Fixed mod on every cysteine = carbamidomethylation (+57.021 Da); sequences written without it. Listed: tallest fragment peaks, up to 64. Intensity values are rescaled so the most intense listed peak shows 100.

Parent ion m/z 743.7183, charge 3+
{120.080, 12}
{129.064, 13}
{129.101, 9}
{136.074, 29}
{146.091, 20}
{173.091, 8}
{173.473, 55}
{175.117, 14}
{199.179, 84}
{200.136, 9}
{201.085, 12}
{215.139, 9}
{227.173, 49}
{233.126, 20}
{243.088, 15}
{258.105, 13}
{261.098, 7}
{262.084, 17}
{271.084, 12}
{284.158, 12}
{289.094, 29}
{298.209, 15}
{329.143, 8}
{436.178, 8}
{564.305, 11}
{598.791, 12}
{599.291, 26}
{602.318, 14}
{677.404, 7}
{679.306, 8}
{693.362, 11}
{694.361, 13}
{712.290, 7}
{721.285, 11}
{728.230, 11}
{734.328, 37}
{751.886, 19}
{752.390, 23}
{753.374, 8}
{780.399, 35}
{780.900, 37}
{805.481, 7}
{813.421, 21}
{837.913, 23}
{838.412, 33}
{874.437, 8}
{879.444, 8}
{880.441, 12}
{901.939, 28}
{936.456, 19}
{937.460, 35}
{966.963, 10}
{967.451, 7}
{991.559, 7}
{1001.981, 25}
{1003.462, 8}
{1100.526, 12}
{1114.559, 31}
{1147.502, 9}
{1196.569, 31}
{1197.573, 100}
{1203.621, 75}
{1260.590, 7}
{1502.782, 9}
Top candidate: IIAEGAN[Deamidated]GPTTPDADKIFLER, 0.98
Modifications: deamidation on N7
Calculated monoisotopic mass: 2228.1325 Da
Error: +0.3 ppm
Share of listed intensity explained: 43%
Bond coverage: 11 of 20
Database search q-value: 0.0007
Assignments: imm F 120.080; y1+ 175.117; a2+ 199.179; b2+ 227.173; internal AEG 258.105; b3+ 298.209; internal AEGA 329.143; y4+ 564.305; y10++ 602.318; y12-H2O++ 694.361; y13++ 751.886; y13++ 13C 752.390; y14++ 780.399; y14++ 13C 780.900; y6+ 805.481; y15++ 837.913; y15++ 13C 838.412; y17++ 901.939; y8+ 991.559; y19++ 1001.981; y10+ 1203.621; y13+ 1502.782

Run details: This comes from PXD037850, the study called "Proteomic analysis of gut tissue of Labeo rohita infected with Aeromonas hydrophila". Material from Labeo rohita was analysed. Sample conditions: material: intestine tissue; treatment: vehicle (PBS injection); time: 48 hours post infection. The protein sample was treated with trypsin for digestion. Run on Orbitrap Fusion, fragmented with HCD.